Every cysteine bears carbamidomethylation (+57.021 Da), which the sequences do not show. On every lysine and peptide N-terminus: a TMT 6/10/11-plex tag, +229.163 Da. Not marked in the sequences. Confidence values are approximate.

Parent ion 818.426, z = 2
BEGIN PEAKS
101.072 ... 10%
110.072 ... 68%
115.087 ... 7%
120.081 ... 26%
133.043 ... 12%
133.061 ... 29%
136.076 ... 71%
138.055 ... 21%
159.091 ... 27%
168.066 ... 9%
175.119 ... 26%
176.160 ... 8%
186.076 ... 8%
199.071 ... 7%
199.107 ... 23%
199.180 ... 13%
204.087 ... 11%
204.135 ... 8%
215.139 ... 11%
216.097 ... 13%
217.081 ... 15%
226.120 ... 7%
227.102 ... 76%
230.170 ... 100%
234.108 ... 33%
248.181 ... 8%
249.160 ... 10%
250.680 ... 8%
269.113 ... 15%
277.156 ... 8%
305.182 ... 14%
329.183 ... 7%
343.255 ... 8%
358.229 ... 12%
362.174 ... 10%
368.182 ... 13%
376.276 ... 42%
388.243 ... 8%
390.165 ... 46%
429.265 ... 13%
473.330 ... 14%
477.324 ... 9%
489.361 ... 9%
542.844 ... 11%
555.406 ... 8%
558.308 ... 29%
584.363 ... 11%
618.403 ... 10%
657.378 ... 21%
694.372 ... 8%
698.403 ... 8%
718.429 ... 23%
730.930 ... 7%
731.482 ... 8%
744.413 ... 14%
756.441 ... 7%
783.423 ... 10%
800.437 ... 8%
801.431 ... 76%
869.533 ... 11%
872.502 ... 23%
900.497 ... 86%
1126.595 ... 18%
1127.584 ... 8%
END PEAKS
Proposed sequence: QAEVSGVPEYLTN - 99%
Matched intensity: 48%
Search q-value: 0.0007
Protein: Autotaxin (ENPP2, A0A8C0YTW1)
Measured neutral mass: 1634.837 Da
Stretches of unproven order: P8-E9, Y10-L11
Ions assigned:
| m/z | ion |
|---|---|
| 101.07 | imm Q |
| 133.06 | y1 |
| 136.08 | imm Y |
| 216.10 | y2-H2O |
| 217.08 | y2-NH3 |
| 230.17 | whole tag |
| 234.11 | y2 |
| 329.18 | y3-H2O |
| 358.23 | b1 |
| 390.17 | int(PEY) |
| 429.27 | b2 |
| 558.31 | b3 |
| 657.38 | b4 |
| 744.41 | b5 |
| 783.42 | b6-H2O |
| 801.43 | b6 |
| 872.50 | a7 |
| 900.50 | b7 |
| 1126.60 | b9 |

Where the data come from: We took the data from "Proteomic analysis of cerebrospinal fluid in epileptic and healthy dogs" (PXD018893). Organism(s): Canis lupus familiaris. Sample conditions: material: cerebrospinal fluid. Proteins were proteolysed with trypsin. Instrument for these spectra: Q Exactive Plus.